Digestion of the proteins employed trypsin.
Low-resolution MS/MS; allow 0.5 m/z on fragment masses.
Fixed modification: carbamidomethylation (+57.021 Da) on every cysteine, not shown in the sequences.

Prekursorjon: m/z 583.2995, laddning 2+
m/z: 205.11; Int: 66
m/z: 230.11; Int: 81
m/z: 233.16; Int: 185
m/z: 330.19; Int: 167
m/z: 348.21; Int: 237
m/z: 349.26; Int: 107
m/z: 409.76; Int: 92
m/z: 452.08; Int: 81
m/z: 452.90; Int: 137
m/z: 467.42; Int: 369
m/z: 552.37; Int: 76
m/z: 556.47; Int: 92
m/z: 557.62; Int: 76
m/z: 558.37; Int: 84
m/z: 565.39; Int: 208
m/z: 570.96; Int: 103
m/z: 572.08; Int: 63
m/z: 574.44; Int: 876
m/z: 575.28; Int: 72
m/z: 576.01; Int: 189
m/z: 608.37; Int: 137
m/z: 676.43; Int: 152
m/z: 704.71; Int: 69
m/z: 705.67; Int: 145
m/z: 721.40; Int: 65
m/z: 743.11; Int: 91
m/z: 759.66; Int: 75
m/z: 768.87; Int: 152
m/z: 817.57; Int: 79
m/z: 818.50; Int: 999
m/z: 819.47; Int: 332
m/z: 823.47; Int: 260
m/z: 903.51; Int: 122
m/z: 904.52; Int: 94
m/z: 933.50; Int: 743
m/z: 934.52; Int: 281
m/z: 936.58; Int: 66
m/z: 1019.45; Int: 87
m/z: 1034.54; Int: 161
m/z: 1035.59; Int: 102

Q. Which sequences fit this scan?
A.
1. MTDPISNFIK, probability 99%

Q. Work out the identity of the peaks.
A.
608.37 → y5
721.40 → y6
818.50 → y7
409.76 → y7²⁺
933.50 → y8
467.42 → y8²⁺
1034.54 → y9
233.16 → b2
348.21 → b3
558.37 → b5
1019.45 → b9
330.19 → b3-H2O
205.11 → a2
574.44 → precursor-H2O²⁺
819.47 → y7 M+1
934.52 → y8 M+1
1035.59 → y9 M+1